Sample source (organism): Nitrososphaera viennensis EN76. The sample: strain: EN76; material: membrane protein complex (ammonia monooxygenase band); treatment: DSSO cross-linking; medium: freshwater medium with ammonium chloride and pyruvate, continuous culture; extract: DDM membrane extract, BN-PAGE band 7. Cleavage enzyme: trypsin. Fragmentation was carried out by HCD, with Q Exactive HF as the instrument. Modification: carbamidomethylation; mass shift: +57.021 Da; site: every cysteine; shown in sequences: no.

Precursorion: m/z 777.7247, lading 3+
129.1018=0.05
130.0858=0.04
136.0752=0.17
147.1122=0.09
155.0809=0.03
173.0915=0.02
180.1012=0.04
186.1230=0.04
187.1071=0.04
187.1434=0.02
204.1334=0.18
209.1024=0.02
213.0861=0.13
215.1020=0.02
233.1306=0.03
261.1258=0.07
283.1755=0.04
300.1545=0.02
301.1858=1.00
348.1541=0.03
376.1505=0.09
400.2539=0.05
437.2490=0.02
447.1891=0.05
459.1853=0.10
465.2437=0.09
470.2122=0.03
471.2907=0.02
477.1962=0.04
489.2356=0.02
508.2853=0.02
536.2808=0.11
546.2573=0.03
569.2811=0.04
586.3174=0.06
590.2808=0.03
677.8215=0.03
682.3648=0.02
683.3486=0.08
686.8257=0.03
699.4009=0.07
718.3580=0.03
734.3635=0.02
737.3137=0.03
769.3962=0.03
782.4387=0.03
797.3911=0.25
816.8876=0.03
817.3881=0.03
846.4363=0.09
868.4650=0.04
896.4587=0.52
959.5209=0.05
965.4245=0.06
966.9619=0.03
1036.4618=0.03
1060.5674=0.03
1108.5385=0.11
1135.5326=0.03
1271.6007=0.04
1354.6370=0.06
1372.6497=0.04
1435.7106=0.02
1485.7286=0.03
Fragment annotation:
* 129.1018 = y1-H2O
* 130.0858 = y1-NH3
* 136.0752 = imm(Y)
* 147.1122 = y1
* 155.0809 = int PG
* 186.1230 = y2-H2O
* 187.1071 = a2
* 204.1334 = y2
* 209.1024 = int HA
* 213.0861 = int PD
* 215.1020 = b2
* 233.1306 = int LM[Oxidation]-CO
* 261.1258 = int LM[Oxidation]
* 283.1755 = y3-H2O
* 300.1545 = int LDA
* 301.1858 = y3
* 376.1505 = int PDY
* 400.2539 = y4
* 437.2490 = a4
* 447.1891 = int M[Oxidation]LDA
* 465.2437 = b4
* 470.2122 = int HAFN
* 471.2907 = y5
* 477.1962 = int PDYT
* 489.2356 = int LM[Oxidation]LD
* 508.2853 = a5
* 536.2808 = b5
* 546.2573 = b10-NH3^2
* 586.3174 = y6
* 590.2808 = int PDYTL
* 677.8215 = b12-H2O^2
* 683.3486 = b6
* 686.8257 = b12^2
* 699.4009 = y7
* 718.3580 = y13^2
* 734.3635 = b13-H2O^2
* 737.3137 = int PDYTLM[Oxidation]
* 769.3962 = a7
* 782.4387 = y8-CH4SO
* 797.3911 = b7
* 816.8876 = b14^2
* 817.3881 = b14^2 iso1
* 846.4363 = y8
* 868.4650 = a8
* 896.4587 = b8
* 959.5209 = y9
* 1060.5674 = y10
* 1108.5385 = b10
* 1271.6007 = b11
* 1354.6370 = b12-H2O
* 1372.6497 = b12
* 1435.7106 = y13
* 1485.7286 = b13
Peptide: DVIHAFNVPDYTLM[Oxidation]LDAVPGK 99%
Modifications: oxidation on M14
Chemical formula: C106H163N25O32S
Monoisotopic mass: 2330.1617 Da
Mass error: -4.0 ppm
Cleavages seen: 17 of 20
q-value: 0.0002
Protein's organism: Nitrososphaera viennensis